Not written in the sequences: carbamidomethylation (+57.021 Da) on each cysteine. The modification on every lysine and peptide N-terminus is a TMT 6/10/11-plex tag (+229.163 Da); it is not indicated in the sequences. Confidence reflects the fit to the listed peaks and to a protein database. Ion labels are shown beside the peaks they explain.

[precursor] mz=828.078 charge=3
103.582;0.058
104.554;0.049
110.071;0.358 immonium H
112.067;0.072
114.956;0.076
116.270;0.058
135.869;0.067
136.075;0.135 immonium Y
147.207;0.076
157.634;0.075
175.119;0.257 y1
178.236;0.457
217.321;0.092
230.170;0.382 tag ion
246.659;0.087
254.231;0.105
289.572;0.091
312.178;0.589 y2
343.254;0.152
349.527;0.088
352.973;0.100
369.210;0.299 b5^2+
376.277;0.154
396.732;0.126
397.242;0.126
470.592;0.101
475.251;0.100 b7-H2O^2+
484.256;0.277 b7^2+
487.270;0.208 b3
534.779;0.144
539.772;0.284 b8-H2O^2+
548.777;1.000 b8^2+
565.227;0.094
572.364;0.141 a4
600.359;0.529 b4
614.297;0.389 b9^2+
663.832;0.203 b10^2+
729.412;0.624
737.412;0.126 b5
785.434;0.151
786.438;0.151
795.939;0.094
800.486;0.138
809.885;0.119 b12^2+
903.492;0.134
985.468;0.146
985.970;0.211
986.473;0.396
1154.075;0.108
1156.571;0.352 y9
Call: EGAIHTEEMVYELNPLDHR
Estimated confidence: near certain
Formula: C105[13C]4H169N28[15N]O35S
Explained intensity: 56%
Bond coverage: 10 of 18
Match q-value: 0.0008
Protein's organism: Felis catus
Measured neutral mass: 2481.212 Da
Stretches of unproven order: E1-A3, T6-E7, Y11-E12, L13-D17

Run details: The sample was prepared from Felis catus. Sample details: material: kidney medulla. Protease: trypsin. Instrument = Orbitrap Fusion Lumos.